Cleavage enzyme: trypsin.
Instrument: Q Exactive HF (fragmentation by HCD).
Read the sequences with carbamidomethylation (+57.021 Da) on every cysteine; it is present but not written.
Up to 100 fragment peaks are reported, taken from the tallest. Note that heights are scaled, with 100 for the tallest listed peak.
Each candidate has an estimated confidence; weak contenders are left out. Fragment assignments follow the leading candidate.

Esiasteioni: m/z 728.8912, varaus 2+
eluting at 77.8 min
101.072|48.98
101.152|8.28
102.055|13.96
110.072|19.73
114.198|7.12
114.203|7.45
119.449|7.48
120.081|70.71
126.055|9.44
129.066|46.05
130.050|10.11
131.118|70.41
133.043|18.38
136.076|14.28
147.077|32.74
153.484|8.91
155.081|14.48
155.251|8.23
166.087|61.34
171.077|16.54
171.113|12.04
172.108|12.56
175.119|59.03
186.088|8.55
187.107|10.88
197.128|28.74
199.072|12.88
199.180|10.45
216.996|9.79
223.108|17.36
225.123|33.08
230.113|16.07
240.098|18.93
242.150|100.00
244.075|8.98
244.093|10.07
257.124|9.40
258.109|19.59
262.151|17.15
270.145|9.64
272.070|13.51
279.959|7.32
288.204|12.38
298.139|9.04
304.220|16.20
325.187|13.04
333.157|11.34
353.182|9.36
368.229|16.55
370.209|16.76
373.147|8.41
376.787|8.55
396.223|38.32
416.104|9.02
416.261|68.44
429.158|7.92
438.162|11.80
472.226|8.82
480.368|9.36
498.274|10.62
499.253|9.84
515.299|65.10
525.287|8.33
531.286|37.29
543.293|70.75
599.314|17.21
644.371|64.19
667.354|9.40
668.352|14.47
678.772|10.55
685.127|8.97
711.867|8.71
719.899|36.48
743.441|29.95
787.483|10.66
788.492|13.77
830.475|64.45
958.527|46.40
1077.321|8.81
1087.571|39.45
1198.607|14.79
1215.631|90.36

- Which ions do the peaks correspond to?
  175.119 y1, 288.204 y2, 416.261 y3, 531.286 y4, 644.371 y5, 743.441 y6, 830.475 y7, 958.527 y8, 1087.571 y9, 1215.631 y10, 242.150 b2, 370.209 b3, 499.253 b4, 1198.607 y10-NH3, 599.314 y10-H2O^2+, 225.123 b2-NH3, 353.182 b3-NH3, 101.072 imm. Q, 102.055 imm. E

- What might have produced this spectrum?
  {"LQQEQSVLDQLR": "99%"}

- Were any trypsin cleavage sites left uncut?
  The peptide contains none.

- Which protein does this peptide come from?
  Plectin (PLEC, Q15149), residues 2206 to 2217.

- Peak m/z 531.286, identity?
  The identity of the m/z 531.286 peak is y4: the last 4 residues (DQLR), charge 1+.